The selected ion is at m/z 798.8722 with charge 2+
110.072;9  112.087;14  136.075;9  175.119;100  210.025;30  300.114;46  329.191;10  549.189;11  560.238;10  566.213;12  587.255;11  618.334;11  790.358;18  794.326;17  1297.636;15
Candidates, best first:
#1 C[+39.9949]RHEVEQGC[+57.0215]AVLR - 40%
Annotation: immonium H = 110.072; immonium R-NH3 = 112.087; y1 = 175.119; b2 = 300.114; b4-NH3 = 549.189; b4 = 566.213; y5 = 618.334; prec-NH3++ = 790.358; b6 = 794.326; y11 = 1297.636

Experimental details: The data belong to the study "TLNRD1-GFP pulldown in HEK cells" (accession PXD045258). Sample: Homo sapiens. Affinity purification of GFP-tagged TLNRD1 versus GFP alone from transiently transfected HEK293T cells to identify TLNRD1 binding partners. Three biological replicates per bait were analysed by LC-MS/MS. Digestion of the proteins employed trypsin. The instrument was Orbitrap Fusion Lumos, and the fragmentation method was HCD.